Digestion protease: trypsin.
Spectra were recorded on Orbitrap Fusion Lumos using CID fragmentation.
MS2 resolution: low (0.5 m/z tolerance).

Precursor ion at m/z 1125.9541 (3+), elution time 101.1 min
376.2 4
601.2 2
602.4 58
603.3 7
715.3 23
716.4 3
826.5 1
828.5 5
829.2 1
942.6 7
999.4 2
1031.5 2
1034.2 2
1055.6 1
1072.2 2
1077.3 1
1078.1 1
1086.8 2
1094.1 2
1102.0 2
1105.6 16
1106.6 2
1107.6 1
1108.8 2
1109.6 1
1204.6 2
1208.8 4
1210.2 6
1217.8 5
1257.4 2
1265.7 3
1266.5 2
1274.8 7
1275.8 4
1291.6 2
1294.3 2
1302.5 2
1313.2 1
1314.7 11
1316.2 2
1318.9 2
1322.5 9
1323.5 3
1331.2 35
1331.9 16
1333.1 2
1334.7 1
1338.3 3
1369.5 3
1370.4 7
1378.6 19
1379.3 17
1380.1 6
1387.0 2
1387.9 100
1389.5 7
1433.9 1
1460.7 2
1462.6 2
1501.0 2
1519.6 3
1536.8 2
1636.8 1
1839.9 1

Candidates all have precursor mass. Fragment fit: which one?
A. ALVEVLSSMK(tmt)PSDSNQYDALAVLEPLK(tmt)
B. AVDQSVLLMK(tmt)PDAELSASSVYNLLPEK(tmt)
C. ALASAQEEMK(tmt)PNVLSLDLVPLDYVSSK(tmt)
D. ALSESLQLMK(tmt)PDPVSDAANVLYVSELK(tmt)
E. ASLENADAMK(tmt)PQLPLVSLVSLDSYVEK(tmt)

The peptide is AVDQSVLLMK(tmt)PDAELSASSVYNLLPEK(tmt) (B). Looking at matched b and y ions, we get 8 for A, 24 for B, 2 for C, 6 for D and 6 for E.

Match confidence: firm
Fragment matches: 376.2 [y1] | 602.4 [y3] | 715.3 [y4] | 828.5 [y5] | 942.6 [y6] | 1105.6 [y7] | 1291.6 [y9] | 1378.6 [y10] | 1210.2 [y18++] | 1314.7 [b10] | 1839.9 [b15] | 1086.8 [b19++] | 1217.8 [b21++] | 1331.2 [b23++] | 1387.9 [b24++] | 1519.6 [y12-NH3] | 1208.8 [b21-H2O++] | 1265.7 [b22-H2O++] | 1322.5 [b23-H2O++] | 603.3 [y3 isotope] | 716.4 [y4 isotope] | 1106.6 [y7 isotope]